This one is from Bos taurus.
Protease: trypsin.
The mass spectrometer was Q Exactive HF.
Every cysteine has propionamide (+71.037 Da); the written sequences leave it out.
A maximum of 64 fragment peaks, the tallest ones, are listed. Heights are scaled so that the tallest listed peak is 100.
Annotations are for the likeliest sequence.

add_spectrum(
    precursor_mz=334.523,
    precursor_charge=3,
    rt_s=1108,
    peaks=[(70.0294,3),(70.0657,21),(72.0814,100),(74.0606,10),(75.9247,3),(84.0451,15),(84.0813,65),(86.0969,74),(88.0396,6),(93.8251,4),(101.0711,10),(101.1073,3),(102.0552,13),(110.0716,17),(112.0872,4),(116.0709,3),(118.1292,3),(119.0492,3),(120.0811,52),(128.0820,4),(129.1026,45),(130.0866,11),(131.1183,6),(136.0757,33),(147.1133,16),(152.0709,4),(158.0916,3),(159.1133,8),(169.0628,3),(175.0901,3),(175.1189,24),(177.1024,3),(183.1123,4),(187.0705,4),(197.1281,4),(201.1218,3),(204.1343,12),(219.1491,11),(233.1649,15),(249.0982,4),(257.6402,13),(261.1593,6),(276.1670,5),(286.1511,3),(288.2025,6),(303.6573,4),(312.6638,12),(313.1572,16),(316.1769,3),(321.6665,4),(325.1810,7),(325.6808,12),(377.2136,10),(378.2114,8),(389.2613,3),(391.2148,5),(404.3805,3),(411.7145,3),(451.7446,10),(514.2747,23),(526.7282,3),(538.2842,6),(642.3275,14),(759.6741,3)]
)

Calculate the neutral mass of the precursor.
1000.547 Da. Working: subtract the proton mass 1.00728 from the m/z, then multiply by 3.

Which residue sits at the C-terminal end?
It is arginine (R).

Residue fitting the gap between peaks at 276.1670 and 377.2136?
Here the gap is 101.0466, a match for threonine (T) with its residue mass of 101.0477.

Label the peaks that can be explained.
175.1189 → y1
276.1670 → y2
377.2136 → y3
514.2747 → y4
257.6402 → y4²⁺
642.3275 → y5
321.6665 → y5²⁺
378.2114 → y6²⁺
451.7446 → y7²⁺
158.0916 → y1-NH3
312.6638 → y5-H2O²⁺
313.1572 → y5-NH3²⁺
219.1491 → a2
233.1649 → int. FL-CO
261.1593 → int. FL
72.0814 → imm V
74.0606 → imm T
84.0451 → imm Q-NH3
86.0969 → imm L/I
101.0711 → imm Q
110.0716 → imm H
112.0872 → imm R-NH3
120.0811 → imm F

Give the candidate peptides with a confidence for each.
  VFLQHTTR - 99%

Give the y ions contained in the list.
y1, y2, y3, y4, y5, y6 and y7.

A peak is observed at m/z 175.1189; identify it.
At m/z 175.1189 the ion is y1, which denotes the last residue (R), charge 1+.